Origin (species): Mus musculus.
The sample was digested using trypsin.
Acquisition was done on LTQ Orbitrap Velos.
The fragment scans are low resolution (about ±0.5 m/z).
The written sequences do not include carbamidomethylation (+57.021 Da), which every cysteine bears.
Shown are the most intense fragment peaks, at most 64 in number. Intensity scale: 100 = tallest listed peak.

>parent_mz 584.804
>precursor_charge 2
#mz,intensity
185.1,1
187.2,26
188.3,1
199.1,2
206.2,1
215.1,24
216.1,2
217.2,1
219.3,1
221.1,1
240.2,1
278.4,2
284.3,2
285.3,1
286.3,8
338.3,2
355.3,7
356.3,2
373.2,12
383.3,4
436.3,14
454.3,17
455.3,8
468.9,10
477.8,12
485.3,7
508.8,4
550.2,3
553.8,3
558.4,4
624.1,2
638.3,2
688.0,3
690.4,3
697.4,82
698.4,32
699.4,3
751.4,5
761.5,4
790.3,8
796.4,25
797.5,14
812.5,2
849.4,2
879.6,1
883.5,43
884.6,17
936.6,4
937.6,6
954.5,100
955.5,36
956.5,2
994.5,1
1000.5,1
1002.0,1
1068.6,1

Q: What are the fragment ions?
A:
- 187.2: a2
- 215.1: b2
- 286.3: b3
- 338.3: y2
- 355.3: b4-H2O
- 356.3: b4-H2O 13C
- 373.2: b4
- 454.3: b5-H2O
- 468.9: y8-H2O(2+)
- 477.8: y8(2+)
- 485.3: y3
- 697.4: y5
- 698.4: y5 13C
- 796.4: y6
- 797.5: y6 13C
- 883.5: y7
- 884.6: y7 13C
- 936.6: y8-H2O
- 937.6: y8-NH3
- 954.5: y8
- 955.5: y8 13C
- 994.5: b9

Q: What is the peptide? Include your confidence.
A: {"TLASVDPFYR": "99%"}

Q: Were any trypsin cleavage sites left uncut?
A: No missed sites.

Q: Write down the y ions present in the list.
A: y2, y3, y5, y6, y7 and y8.